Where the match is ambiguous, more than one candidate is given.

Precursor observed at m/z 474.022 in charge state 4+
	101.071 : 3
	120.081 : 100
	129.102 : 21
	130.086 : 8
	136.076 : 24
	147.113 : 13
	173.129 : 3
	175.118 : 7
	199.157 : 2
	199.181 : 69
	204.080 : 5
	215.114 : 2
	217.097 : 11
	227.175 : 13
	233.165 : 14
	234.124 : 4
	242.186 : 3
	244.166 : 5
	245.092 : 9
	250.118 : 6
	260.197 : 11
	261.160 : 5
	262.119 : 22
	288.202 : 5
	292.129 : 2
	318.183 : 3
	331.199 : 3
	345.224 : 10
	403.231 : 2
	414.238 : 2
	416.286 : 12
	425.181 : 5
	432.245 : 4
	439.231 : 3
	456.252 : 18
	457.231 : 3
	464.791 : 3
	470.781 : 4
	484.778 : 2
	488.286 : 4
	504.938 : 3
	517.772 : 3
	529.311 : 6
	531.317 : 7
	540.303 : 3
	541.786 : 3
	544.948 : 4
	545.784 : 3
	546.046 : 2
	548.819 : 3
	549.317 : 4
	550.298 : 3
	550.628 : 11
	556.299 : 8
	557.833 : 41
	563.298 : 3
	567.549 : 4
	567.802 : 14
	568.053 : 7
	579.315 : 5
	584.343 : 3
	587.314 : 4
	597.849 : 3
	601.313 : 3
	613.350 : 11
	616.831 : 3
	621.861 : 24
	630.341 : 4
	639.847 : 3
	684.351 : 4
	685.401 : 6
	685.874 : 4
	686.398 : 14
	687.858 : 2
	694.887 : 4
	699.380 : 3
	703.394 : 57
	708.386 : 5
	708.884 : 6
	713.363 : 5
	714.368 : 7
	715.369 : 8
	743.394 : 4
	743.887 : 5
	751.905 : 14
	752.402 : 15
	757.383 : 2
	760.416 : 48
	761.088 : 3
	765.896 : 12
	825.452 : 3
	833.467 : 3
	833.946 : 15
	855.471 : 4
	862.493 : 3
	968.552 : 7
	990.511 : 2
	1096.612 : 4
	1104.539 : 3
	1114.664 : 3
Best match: LIFNYQGERLKDGVLK (confidence 0.99)
PTMs: none
Elemental formula: C87H141N23O24
Calculated mass: 1892.0520 Da
Backbone bonds with an ion: 9 of 15
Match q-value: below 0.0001
Source protein: Enoyl-[acyl-carrier-protein] reductase [NADH] (Amuc_1642, B2UM18)
Protein positions: 37-52
Labelled peaks: 147.113: y(1) | 260.197: y(2) | 416.286: y(4) | 531.317: y(5) | 1114.664: y(10) | 557.833: y(10)(2+) | 621.861: y(11)(2+) | 703.394: y(12)(2+) | 760.416: y(13)(2+) | 833.946: y(14)(2+) | 556.299: y(14)(3+) | 227.175: b(2) | 488.286: b(4) | 129.102: y(1)-H2O | 130.086: y(1)-NH3 | 242.186: y(2)-H2O | 549.317: y(10)-NH3(2+) | 613.350: y(11)-NH3(2+) | 694.887: y(12)-NH3(2+) | 751.905: y(13)-NH3(2+) | 1104.539: b(9)-NH3 | 199.181: a(2) | 233.165: internal IF-CO | 234.124: internal FN-CO | 261.160: internal IF | 262.119: internal FN | 292.129: internal YQ | 414.238: internal LKDG | 425.181: internal FNY | 101.071: immonium Q | 120.081: immonium F | 136.076: immonium Y | 752.402: y(13)-NH3(2+) M+1

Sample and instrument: Organism(s): Akkermansia muciniphila ATCC BAA-835. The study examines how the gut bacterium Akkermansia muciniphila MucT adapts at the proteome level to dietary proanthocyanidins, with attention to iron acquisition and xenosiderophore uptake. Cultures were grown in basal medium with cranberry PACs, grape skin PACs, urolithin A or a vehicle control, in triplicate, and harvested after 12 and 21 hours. Experimental condition: strain: MucT (ATCC BAA-835); material: cells; medium: basal medium; treatment: vehicle control; time: 12 h. Cleaved with trypsin. The peptide ions were fragmented by HCD; the mass spectrometer was Orbitrap Exploris 480.